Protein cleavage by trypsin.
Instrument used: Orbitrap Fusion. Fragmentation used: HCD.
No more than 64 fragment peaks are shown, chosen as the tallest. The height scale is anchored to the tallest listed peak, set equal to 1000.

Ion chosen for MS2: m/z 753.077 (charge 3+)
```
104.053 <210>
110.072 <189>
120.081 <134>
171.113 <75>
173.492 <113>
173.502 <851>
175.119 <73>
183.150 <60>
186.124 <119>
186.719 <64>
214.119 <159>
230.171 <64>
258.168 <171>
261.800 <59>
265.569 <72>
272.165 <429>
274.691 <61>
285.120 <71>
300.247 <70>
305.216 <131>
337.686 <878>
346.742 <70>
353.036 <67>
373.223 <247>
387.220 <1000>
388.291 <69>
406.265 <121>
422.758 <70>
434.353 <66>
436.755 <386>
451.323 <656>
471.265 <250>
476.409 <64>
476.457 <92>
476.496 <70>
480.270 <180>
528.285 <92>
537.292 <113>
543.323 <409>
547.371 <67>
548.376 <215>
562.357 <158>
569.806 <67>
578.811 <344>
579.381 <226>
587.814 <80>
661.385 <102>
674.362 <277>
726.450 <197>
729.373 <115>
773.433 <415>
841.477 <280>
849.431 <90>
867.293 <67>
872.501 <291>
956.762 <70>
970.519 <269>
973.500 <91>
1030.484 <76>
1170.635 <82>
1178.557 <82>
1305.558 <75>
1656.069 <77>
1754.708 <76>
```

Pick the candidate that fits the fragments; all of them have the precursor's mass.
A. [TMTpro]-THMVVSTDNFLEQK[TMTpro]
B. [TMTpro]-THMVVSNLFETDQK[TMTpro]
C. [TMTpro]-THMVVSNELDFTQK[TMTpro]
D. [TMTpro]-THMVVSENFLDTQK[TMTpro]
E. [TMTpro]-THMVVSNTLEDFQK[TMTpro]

[TMTpro]-THMVVSNTLEDFQK[TMTpro], labeled E.

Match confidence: confident
Fragment ions:
- 387.22: b(4)^2
- 337.69: b(3)^2
- 451.32: y(1)
- 272.17: b(2)^2
- 773.43: b(4)
- 543.32: b(2)
- 436.76: b(5)^2
- 578.81: b(8)-H2O^2
- 872.50: b(5)
- 841.48: y(4)
- 674.36: b(3)
- 970.52: y(5)
- 471.27: b(6)-H2O^2
- 579.38: y(2)
- 104.05: immonium M
- 726.45: y(3)
- 110.07: immonium H
- 480.27: b(6)^2
- 562.36: y(2)-NH3
- 120.08: immonium F
- 305.22: cleaved tag
- 406.27: b(1)
- 537.29: b(7)^2
- 528.29: b(7)-H2O^2
- 587.81: b(8)^2